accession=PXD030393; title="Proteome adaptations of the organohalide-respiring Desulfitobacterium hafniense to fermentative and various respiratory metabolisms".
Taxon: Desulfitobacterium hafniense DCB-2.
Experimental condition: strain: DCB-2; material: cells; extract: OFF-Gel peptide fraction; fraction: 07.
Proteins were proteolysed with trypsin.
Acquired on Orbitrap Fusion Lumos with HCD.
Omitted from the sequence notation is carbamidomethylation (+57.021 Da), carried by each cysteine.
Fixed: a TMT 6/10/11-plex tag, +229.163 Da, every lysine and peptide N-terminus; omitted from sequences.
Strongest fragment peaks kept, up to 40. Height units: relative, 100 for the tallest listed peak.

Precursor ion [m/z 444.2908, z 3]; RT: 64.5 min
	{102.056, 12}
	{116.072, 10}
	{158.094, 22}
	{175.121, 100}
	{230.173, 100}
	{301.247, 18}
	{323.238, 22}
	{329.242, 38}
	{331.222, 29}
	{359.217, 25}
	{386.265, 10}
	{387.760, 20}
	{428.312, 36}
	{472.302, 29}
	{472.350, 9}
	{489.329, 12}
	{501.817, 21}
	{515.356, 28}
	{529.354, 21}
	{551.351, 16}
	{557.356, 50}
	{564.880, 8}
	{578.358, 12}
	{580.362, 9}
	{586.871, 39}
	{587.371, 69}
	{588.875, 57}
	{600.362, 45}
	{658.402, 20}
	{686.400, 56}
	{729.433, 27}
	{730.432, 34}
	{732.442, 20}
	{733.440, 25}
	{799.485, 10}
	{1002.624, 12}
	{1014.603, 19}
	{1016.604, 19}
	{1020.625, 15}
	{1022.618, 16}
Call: VVEEIKR (confident)
Modifications: only the fixed ones; Bond coverage: 6 of 6; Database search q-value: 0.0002; Residues whose order the peaks leave open: none
Assigned peaks:
	{102.056, 12} [imm E]
	{116.072, 10} [none]
	{158.094, 22} [y1-NH3]
	{175.121, 100} [y1]
	{230.173, 100} [cleaved tag]
	{301.247, 18} [a1]
	{323.238, 22} [y3 2+]
	{329.242, 38} [b1]
	{331.222, 29} [none]
	{359.217, 25} [none]
	{386.265, 10} [none]
	{387.760, 20} [y4 2+]
	{428.312, 36} [b2]
	{472.302, 29} [none]
	{472.350, 9} [none]
	{489.329, 12} [none]
	{501.817, 21} [y6 2+]
	{515.356, 28} [y2-NH3]
	{529.354, 21} [none]
	{551.351, 16} [none]
	{557.356, 50} [b3]
	{564.880, 8} [none]
	{578.358, 12} [none]
	{580.362, 9} [none]
	{586.871, 39} [none]
	{587.371, 69} [none]
	{588.875, 57} [none]
	{600.362, 45} [none]
	{658.402, 20} [a4]
	{686.400, 56} [b4]
	{729.433, 27} [none]
	{730.432, 34} [none]
	{732.442, 20} [none]
	{733.440, 25} [none]
	{799.485, 10} [b5]
	{1002.624, 12} [y6]
	{1014.603, 19} [none]
	{1016.604, 19} [none]
	{1020.625, 15} [none]
	{1022.618, 16} [none]